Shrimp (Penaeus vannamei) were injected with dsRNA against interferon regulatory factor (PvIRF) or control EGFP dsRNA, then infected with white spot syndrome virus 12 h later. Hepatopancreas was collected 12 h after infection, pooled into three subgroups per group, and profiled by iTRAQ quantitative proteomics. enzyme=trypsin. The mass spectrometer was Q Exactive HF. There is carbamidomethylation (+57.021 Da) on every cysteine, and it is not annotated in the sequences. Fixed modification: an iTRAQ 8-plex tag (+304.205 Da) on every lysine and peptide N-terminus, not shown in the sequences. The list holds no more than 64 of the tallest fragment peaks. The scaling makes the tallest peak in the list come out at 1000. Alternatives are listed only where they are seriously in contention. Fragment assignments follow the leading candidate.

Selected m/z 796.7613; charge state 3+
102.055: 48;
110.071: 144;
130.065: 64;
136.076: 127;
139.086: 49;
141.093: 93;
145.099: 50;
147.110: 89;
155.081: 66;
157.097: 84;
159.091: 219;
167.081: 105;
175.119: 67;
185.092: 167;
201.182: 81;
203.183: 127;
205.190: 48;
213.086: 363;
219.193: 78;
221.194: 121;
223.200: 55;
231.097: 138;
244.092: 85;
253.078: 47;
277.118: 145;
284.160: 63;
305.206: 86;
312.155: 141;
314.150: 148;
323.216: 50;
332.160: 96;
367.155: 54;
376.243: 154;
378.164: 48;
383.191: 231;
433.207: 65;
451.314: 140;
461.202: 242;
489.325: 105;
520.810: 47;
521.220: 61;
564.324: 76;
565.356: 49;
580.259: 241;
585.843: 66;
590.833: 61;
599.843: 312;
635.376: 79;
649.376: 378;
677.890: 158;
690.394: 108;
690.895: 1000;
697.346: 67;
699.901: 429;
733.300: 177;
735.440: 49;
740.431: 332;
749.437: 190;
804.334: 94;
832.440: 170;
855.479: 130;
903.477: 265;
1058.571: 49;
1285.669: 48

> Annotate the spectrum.
b8-18^2+ 690.895
b8^2+ 699.901
b7^2+ 649.376
b9-18^2+ 740.431
b6^2+ 599.843
int PSFE 461.202
y5 580.259
b9^2+ 749.437
int PSF-18 314.150
int VPD 312.155
y2-18 231.097
b11^2+ 855.479
int PSF 332.160
b5^2+ 564.324
int VPS 284.160
b6-18^2+ 590.833
y1-18 102.055
y3-18 378.164
b4^2+ 520.810

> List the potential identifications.
1. KSSESAVTVPDVPSFET 0.99

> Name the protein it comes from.
Hemocyanin subunit L2 (C7M84_018733, A0A423SGU8), residues 186 to 202 (other genes whose proteins hold it: 6).

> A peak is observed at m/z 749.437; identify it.
The peak at m/z 749.437 comes from b9^2+, that is, the first 9 residues (KSSESAVTV), charge 2+.

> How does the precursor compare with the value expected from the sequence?
The calculated m/z equals 796.7633; accordingly, the error equals -2.5 ppm.